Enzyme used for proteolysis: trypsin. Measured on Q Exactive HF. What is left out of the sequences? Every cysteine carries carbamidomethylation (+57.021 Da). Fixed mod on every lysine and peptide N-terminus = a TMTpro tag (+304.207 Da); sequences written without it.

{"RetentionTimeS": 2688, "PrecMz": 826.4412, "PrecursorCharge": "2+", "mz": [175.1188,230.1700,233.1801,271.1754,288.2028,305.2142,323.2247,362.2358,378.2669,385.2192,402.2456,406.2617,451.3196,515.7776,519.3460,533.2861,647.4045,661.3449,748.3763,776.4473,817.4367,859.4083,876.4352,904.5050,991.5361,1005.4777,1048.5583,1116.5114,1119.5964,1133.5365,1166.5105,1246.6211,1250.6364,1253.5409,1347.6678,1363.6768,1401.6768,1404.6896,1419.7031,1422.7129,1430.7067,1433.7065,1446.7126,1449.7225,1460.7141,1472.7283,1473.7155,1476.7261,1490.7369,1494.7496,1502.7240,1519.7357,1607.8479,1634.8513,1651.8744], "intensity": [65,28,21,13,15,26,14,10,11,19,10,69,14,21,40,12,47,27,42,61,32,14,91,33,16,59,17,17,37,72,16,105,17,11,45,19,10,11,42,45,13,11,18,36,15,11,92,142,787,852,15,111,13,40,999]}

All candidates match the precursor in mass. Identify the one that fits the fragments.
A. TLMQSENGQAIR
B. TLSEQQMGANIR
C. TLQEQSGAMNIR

Candidate C. Matching b and y ions: 6 for A, 10 for B and 19 for C.

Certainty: 99%
Identified fragments: 1651.8744 -> parent | 1246.6211 -> y11 | 876.4352 -> y8 | 1133.5365 -> y10 | 406.2617 -> b1 | 175.1188 -> y1 | 776.4473 -> b4 | 1005.4777 -> y9 | 647.4045 -> b3 | 748.3763 -> y7 | 519.3460 -> b2 | 1119.5964 -> b8 | 904.5050 -> b5 | 817.4367 -> parent-H2O^2 | 661.3449 -> y6 | 305.2142 -> intact tag | 385.2192 -> y3-NH3 | 1250.6364 -> b9 | 1116.5114 -> y10-NH3 | 1048.5583 -> b7 | 991.5361 -> b6 | 288.2028 -> y2 | 859.4083 -> y8-NH3 | 271.1754 -> y2-NH3 | 533.2861 -> y4 | 378.2669 -> a1 | 402.2456 -> y3